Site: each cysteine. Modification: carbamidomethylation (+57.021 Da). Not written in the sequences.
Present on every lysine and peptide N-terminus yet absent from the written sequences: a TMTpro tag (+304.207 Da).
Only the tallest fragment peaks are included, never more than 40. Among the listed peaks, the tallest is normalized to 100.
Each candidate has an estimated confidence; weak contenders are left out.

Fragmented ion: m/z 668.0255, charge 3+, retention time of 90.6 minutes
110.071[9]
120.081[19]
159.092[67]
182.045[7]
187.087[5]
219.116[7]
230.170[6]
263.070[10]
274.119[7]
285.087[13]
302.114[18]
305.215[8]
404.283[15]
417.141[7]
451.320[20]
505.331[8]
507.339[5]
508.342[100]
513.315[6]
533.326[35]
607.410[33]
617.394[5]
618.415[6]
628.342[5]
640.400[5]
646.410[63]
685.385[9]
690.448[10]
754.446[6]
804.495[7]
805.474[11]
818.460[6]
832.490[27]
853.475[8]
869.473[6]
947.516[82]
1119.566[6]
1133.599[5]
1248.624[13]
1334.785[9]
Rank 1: VELWDWDM(+15.99)VGK
Match probability: 0.99
Mods: oxidation on M8 | Formula: C80[13C]14H142N16[15N]4O25S | Theoretical neutral mass: 2001.0527 Da | Mass error: +1.0 ppm | Bond coverage: 10 of 10 | Organism: Rattus norvegicus | Measured neutral mass: 2001.055 Da
Annotation: immonium W (159.092); int(DM(+15.99)) (263.070); int(WD-CO) (274.119); int(WD) (302.114); intact tag (305.215); b1 (404.283); int(DWD) (417.141); y1 (451.320); a2 (505.331); y2 (508.342); b2 (533.326); y3 (607.410); a3 (618.415); b3 (646.410); y4-CH4SO (690.448); y4 (754.446); a4 (804.495); y5-CH4SO (805.474); b4 (832.490); y5 (869.473); b5 (947.516); b6 (1133.599); b7 (1248.624)

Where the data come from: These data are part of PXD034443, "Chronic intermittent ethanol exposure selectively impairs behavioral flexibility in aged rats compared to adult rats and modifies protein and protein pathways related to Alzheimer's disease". Organism(s): Rattus norvegicus. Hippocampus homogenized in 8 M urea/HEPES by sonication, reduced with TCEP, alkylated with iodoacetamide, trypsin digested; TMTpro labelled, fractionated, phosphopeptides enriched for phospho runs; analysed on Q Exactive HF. The sample: material: hippocampus; time: aged (70 weeks old at start); tmt mix: ethanol gavage and water gavage rats; fraction: 7. Protease used: trypsin. Instrument of acquisition: Q Exactive HF.